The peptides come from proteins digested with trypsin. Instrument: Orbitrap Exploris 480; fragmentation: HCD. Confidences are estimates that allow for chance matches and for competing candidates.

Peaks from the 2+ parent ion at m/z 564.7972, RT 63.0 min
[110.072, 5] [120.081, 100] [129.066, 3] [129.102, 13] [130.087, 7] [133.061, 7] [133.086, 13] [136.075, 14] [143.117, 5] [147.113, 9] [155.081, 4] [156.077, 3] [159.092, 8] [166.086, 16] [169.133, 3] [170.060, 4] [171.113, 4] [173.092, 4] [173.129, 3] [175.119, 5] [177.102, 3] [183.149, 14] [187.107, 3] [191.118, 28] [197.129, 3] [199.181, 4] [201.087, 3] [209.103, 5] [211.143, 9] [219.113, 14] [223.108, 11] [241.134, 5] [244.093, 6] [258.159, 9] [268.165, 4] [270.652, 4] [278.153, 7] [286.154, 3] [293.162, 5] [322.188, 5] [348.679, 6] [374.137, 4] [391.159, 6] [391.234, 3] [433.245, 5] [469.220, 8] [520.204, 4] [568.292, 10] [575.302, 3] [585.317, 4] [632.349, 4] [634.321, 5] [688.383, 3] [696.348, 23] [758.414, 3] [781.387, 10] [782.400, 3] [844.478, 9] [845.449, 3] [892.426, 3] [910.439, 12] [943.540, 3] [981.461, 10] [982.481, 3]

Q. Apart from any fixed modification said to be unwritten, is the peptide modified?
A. Yes. Mods: oxidation on M4.

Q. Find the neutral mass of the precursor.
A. The expression (m/z − 1.00728) × 2 evaluates to 1127.580 Da.

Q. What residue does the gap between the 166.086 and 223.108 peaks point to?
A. The observed gap, 57.022, agrees with the residue mass of glycine (G), 57.021.

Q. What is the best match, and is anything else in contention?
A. AHLM[+15.9949]VQPLGF
Conf.: firm

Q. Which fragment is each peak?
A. imm(H) 110.072, imm(F) 120.081, y1 166.086, b2 209.103, y2 223.108, internal PLG 268.165, b3 322.188, b6^2 348.679, y4 433.245, b4 469.220, b5 568.292, b6-CH4SO 632.349, b6 696.348

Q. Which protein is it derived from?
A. S-methylmethionine--homocysteine S-methyltransferase BHMT2 (BHMT2, Q9H2M3), residues 233 to 242.

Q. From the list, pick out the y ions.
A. y1, y2 and y4.

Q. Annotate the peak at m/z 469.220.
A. The m/z 469.220 peak is b4, meaning the first 4 residues (AHLM), charge 1+.